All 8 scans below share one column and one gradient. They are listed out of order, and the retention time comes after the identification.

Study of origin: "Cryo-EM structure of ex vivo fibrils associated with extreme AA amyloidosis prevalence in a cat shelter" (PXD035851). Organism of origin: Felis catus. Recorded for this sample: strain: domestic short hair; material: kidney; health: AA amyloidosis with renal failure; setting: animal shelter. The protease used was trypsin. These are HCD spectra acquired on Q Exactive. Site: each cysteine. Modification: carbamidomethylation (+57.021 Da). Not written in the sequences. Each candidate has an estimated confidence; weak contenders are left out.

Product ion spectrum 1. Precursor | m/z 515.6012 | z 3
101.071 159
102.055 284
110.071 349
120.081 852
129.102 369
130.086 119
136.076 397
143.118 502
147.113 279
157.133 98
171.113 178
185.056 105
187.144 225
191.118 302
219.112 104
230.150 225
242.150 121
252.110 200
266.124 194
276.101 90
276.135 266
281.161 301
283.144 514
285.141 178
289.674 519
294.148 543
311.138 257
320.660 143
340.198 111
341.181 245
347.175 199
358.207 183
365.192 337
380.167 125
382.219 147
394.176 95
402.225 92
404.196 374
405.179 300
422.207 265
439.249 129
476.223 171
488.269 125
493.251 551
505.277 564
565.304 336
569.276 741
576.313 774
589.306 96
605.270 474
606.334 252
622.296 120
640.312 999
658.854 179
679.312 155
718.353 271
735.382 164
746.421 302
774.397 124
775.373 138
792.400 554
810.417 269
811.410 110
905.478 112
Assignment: LNHQLEGLAFQM[+15.9949]K - 99%
Ions assigned: y5 at 640.312 | imm. F at 120.081 | y5-CH4SO at 576.313 | y4 at 569.276 | y4-CH4SO at 505.277 | b7 at 792.400 | b4 at 493.251 | y2 at 294.148 | internal GL-CO at 143.118 | y3-H2O at 404.196 | y1-H2O at 129.102 | imm. H at 110.071 | b3 at 365.192 | internal AF-CO at 191.118 | y7-CH4SO at 746.421 | y3-NH3 at 405.179 | imm. E at 102.055 | y1 at 147.113 | b6-NH3 at 718.353 | y7 at 810.417 | y2-H2O at 276.135 | y3 at 422.207 | b5 at 606.334 | y2-CH4SO at 230.150 | internal NH at 252.110 | internal HQ at 266.124 | y3-CH4SO at 358.207 | y4(2+) at 285.141 | internal GL at 171.113 | b4-NH3 at 476.223 | b6 at 735.382 | imm. Q at 101.071 | y5(2+) at 320.660 | b7-NH3 at 775.373 | internal NHQ at 380.167 | internal QL at 242.150 | y1-NH3 at 130.086 | b8 at 905.478 | internal AF at 219.112 | b5-NH3 at 589.306 | internal QM[+15.9949] at 276.101
Recorded at 43.0 min

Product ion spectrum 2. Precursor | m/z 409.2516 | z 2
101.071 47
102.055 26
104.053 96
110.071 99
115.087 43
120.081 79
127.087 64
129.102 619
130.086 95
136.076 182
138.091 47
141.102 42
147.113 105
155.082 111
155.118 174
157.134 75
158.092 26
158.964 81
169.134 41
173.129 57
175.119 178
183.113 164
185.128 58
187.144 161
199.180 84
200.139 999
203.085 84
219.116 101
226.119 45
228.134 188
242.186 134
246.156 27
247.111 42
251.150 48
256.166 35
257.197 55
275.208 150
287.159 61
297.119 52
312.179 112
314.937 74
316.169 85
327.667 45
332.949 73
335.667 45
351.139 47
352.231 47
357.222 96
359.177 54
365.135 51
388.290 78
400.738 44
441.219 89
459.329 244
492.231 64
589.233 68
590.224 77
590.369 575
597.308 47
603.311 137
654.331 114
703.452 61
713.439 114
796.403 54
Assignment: NLMALKK - 99%
Ions assigned: a2 at 200.139 | y1-H2O at 129.102 | y5 at 590.369 | y4 at 459.329 | b2 at 228.134 | y2 at 275.208 | y1 at 147.113 | imm. M at 104.053 | y1-NH3 at 130.086 | internal LMA at 316.169 | y3 at 388.290 | y6 at 703.452 | y2-H2O at 257.197 | b3 at 359.177 | y6(2+) at 352.231 | precursor-NH3(2+) at 400.738
Recorded at 31.4 min

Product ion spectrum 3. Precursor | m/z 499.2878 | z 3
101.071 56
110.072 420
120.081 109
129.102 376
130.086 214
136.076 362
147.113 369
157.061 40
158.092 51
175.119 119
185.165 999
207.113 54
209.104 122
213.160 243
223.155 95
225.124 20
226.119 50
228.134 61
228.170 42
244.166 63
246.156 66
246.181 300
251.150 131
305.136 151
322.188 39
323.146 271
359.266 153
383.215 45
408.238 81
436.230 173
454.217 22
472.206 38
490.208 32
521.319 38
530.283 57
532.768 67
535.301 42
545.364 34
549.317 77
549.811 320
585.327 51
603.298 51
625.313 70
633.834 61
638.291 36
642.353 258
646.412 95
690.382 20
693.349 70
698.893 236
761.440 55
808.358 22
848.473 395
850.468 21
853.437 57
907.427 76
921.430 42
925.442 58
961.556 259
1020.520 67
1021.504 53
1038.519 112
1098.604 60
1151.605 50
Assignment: VLNAHISDTSVIVK - 99%
Ions assigned: a2 at 185.165 | imm. H at 110.072 | y8 at 848.473 | y1-H2O at 129.102 | y1 at 147.113 | y10(2+) at 549.811 | y2 at 246.181 | internal NAH at 323.146 | y9 at 961.556 | y12(2+) at 642.353 | b2 at 213.160 | y13(2+) at 698.893 | y1-NH3 at 130.086 | internal LNAH at 436.230 | y3 at 359.266 | internal HI at 251.150 | internal AH at 209.104 | b10 at 1038.519 | internal HI-CO at 223.155 | y6 at 646.412 | b10-H2O at 1020.520 | internal LN at 228.134 | y12-NH3(2+) at 633.834 | y10 at 1098.604 | y7 at 761.440 | y11(2+) at 585.327 | y2-H2O at 228.170 | b5 at 535.301 | internal AHI at 322.188 | y5 at 545.364 | y13-NH3(2+) at 690.382
Recorded at 42.4 min

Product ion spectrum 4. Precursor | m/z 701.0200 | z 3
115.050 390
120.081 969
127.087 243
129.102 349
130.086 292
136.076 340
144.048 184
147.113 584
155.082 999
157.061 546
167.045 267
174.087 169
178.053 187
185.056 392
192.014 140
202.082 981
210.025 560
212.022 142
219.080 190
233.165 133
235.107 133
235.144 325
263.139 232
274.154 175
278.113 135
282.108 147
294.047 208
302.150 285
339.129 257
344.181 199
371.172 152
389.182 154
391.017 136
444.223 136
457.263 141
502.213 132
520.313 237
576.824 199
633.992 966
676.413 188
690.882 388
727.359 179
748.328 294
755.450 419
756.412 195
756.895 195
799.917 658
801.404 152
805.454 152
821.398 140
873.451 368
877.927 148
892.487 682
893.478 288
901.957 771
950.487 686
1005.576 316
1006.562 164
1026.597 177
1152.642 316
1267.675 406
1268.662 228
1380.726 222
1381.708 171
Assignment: SNPGFSMLDFLSERPYIK - 99%
Ions assigned: internal PG at 155.082 | b2 at 202.082 | imm. F at 120.081 | y16(3+) at 633.992 | y15(2+) at 901.957 | y16(2+) at 950.487 | y7 at 892.487 | y13(2+) at 799.917 | y1 at 147.113 | y10 at 1267.675 | b2-NH3 at 185.056 | y11(2+) at 690.882 | y14(2+) at 873.451 | y1-H2O at 129.102 | imm. Y at 136.076 | y9 at 1152.642 | y8 at 1005.576 | y1-NH3 at 130.086 | internal PGF at 302.150 | b4-NH3 at 339.129 | internal PG-CO at 127.087 | y4 at 520.313 | y9(2+) at 576.824 | internal SM at 219.080 | y5 at 676.413 | a2 at 174.087 | internal PGFS at 389.182 | y6 at 805.454 | b3-NH3 at 282.108 | internal FS at 235.107
Recorded at 66.3 min

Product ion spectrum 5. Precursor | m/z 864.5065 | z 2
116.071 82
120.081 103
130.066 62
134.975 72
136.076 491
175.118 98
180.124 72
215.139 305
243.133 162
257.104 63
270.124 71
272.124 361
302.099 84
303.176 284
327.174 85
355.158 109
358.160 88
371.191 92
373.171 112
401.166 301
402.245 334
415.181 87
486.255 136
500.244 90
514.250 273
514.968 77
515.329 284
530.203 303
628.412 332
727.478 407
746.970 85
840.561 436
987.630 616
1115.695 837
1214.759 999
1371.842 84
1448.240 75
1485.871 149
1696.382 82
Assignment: IEDGVVQFLVLLVAGR - 99%
Ions assigned: y11 at 1214.759 | y10 at 1115.695 | y9 at 987.630 | y8 at 840.561 | y7 at 727.478 | internal DGV at 272.124 | y4 at 402.245 | y6 at 628.412 | a2 at 215.139 | internal EDGV at 401.166 | y5 at 515.329 | y3 at 303.176 | b5 at 514.250 | b2 at 243.133 | y14 at 1485.871 | a5 at 486.255 | imm. F at 120.081 | y1 at 175.118 | internal DGVV at 371.191 | b3 at 358.160 | b4 at 415.181 | internal EDG at 302.099
Recorded at 88.1 min

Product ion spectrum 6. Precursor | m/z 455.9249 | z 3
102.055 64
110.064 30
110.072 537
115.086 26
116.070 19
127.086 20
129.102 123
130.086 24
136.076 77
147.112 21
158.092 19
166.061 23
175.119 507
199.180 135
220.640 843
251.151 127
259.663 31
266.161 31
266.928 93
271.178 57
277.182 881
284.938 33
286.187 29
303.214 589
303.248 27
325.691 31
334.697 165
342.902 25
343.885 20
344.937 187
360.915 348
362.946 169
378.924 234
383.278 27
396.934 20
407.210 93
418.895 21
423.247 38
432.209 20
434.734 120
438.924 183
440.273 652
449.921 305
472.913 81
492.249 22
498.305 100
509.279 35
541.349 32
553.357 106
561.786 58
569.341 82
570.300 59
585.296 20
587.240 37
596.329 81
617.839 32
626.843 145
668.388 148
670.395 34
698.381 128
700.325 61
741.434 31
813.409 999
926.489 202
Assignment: LLRDAEDLHKR - 99%
Ions assigned: b7 at 813.409 | y4(2+) at 277.182 | y3(2+) at 220.640 | y3 at 440.273 | y2 at 303.214 | imm. H at 110.072 | y1 at 175.119 | precursor-H2O(3+) at 449.921 | b8 at 926.489 | y5(2+) at 334.697 | y5 at 668.388 | y10(2+) at 626.843 | a2 at 199.180 | b6 at 698.381 | internal LH at 251.151 | y7(2+) at 434.734 | y4 at 553.357 | b4 at 498.305 | b7(2+) at 407.210 | b5 at 569.341 | b10(2+) at 596.329 | imm. E at 102.055 | y9(2+) at 570.300 | y9-NH3(2+) at 561.786 | y3-NH3 at 423.247 | a5 at 541.349 | y10-H2O(2+) at 617.839 | internal HK at 266.161 | y5-H2O(2+) at 325.691 | y2-NH3 at 286.187 | b3 at 383.278 | y8(2+) at 492.249 | y1-NH3 at 158.092
Recorded at 27.6 min

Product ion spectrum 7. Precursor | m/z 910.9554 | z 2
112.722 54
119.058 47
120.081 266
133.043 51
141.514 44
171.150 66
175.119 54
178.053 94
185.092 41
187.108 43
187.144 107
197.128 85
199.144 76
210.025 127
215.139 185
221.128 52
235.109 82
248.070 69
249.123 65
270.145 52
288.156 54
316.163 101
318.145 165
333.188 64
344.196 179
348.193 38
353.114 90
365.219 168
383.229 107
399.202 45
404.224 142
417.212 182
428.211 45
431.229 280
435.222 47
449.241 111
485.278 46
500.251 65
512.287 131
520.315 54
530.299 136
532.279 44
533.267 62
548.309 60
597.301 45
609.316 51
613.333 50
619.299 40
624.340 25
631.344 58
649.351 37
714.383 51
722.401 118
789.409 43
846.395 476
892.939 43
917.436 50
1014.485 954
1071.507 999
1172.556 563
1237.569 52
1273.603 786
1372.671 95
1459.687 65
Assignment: LTFSVTTGPAPSEEAGTR - 99%
Ions assigned: y11 at 1071.507 | y10 at 1014.485 | y13 at 1273.603 | y12 at 1172.556 | y8 at 846.395 | b4-H2O at 431.229 | imm. F at 120.081 | b2 at 215.139 | b3-H2O at 344.196 | y4 at 404.224 | b5-H2O at 530.299 | b4 at 449.241 | a2 at 187.144 | y3-NH3 at 316.163 | y14 at 1372.671 | b2-H2O at 197.128 | internal FS at 235.109 | internal TF at 249.123 | y3 at 333.188 | y5 at 533.267 | b5 at 548.309 | b6-H2O at 631.344 | y1 at 175.119 | a5 at 520.315 | internal SVT at 288.156 | internal TF-CO at 221.128 | internal SVT-H2O at 270.145 | y9 at 917.436 | internal TFSV at 435.222 | b8-H2O at 789.409 | internal SV at 187.108 | internal PS at 185.092 | b6 at 649.351
Recorded at 49.3 min

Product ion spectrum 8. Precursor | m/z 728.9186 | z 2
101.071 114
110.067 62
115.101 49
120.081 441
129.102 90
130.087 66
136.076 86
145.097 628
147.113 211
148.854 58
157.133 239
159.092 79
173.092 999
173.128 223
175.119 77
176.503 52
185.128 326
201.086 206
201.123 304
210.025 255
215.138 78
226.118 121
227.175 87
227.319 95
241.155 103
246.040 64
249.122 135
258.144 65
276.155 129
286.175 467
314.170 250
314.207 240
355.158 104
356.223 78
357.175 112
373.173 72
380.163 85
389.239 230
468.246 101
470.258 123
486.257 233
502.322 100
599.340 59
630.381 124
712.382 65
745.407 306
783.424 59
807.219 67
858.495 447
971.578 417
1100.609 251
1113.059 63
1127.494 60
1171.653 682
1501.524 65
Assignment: TAIAEIIDQIIEK - 99%
Ions assigned: b2 at 173.092 | y10 at 1171.653 | a2 at 145.097 | b3 at 286.175 | y7 at 858.495 | y8 at 971.578 | internal AI at 185.128 | y6 at 745.407 | y9 at 1100.609 | internal IAE at 314.170 | internal AI-CO at 157.133 | b5 at 486.257 | y3 at 389.239 | y1 at 147.113 | internal AE at 201.086 | y2 at 276.155 | y5 at 630.381 | internal IIDQ at 470.258 | imm. Q at 101.071 | internal IDQ at 357.175 | b5-H2O at 468.246 | y4 at 502.322 | y1-H2O at 129.102 | internal II at 227.175 | y1-NH3 at 130.087 | y2-H2O at 258.144 | b6 at 599.340
Recorded at 74.1 min